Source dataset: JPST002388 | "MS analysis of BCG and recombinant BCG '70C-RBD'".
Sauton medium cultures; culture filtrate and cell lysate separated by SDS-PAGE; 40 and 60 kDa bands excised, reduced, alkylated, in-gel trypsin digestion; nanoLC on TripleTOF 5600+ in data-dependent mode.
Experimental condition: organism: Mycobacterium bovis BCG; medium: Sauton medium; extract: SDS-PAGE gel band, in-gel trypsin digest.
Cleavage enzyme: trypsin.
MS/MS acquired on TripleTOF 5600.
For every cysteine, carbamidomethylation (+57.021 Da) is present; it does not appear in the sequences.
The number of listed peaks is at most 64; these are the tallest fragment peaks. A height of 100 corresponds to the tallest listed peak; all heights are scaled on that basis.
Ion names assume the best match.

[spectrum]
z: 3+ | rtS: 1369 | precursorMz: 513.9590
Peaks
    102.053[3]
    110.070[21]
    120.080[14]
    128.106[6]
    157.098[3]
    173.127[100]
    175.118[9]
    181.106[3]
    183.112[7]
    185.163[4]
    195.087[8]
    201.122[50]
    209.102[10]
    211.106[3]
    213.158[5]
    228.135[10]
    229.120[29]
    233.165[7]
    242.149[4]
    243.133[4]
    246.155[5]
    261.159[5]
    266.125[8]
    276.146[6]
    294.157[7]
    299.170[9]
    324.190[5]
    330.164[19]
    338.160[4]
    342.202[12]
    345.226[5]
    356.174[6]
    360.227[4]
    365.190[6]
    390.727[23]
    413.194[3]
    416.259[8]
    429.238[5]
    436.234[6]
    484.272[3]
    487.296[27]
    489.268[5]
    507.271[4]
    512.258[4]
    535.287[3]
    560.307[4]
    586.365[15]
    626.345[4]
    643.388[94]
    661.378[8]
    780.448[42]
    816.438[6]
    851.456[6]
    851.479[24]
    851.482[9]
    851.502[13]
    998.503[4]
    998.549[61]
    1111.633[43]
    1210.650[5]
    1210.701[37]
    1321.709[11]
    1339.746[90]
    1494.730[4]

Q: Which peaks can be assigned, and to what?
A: 175.118 y1 +R, 246.155 y2 +A, 345.226 y3 +V, 416.259 y4 +A, 487.296 y5 +A, 586.365 y6 +V, 643.388 y7 +G, 780.448 y8 +H, 390.727 y8++, 851.482 y9 +A, 998.549 y10 +F, 1111.633 y11 +I, 1210.701 y12 +V, 1339.746 y13 +E, 201.122 b2 +SL, 330.164 b3 +E, 429.238 b4 +V, 661.378 y13-H2O++, 183.112 b2-H2O, 173.127 a2, 157.098 internal GV, 181.106 internal AH-CO, 185.163 internal VI-CO, 195.087 internal HG, 209.102 internal AH, 213.158 internal VI, 228.135 internal GVA, 233.165 internal IF-CO, 242.149 internal VAA, 243.133 internal LE, 261.159 internal IF, 266.125 internal AHG, 294.157 internal HGV, 299.170 internal GVAA, 324.190 internal LEV-H2O, 342.202 internal LEV, 356.174 internal FAH, 360.227 internal VIF, 365.190 internal AHGV, 413.194 internal FAHG, 489.268 internal EVIF, 102.053 imm E, 110.070 imm H, 120.080 imm F

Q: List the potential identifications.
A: SLEVIFAHGVAAVAR
Confidence: almost certain, 99%